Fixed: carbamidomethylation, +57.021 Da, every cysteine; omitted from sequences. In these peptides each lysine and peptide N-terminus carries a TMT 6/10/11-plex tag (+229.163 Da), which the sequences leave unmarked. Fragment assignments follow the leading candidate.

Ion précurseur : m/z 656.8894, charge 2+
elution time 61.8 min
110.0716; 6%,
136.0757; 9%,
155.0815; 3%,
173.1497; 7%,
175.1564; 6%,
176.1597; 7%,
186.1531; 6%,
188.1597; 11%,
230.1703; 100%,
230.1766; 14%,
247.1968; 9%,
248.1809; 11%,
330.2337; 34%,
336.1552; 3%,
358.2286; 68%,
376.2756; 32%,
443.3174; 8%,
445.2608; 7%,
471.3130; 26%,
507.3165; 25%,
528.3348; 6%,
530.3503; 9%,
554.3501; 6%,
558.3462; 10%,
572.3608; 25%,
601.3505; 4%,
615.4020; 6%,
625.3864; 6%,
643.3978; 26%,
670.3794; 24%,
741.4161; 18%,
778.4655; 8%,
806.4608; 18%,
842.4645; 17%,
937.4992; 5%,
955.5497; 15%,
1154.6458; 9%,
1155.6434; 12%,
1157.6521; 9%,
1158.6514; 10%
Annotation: 376.2756 [y1]; 507.3165 [y2]; 670.3794 [y3]; 741.4161 [y4]; 842.4645 [y5]; 955.5497 [y6]; 358.2286 [b1]; 471.3130 [b2]; 572.3608 [b3]; 643.3978 [b4]; 806.4608 [b5]; 937.4992 [b6]; 554.3501 [b3-H2O]; 625.3864 [b4-H2O]; 330.2337 [a1]; 443.3174 [a2]; 615.4020 [a4]; 778.4655 [a5]; 336.1552 [internal TAY]; 136.0757 [immonium Y]; 230.1703 [cleaved tag]
Proposed sequence: QLTAYMK
Match probability: 99%
Share of listed intensity explained: 75% | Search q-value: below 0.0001 | From protein: Cytoplasmic dynein 1 heavy chain 1 (DYNC1H1, Q14204) | Position in protein: 657-663

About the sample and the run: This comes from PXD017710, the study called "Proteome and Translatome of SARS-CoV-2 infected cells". Sampled organism(s): Homo sapiens. The sample: run type: fraction series; material: cells; fraction: 6. Protease: trypsin. The measurements used Q Exactive HF as the mass spectrometer and HCD for fragmentation.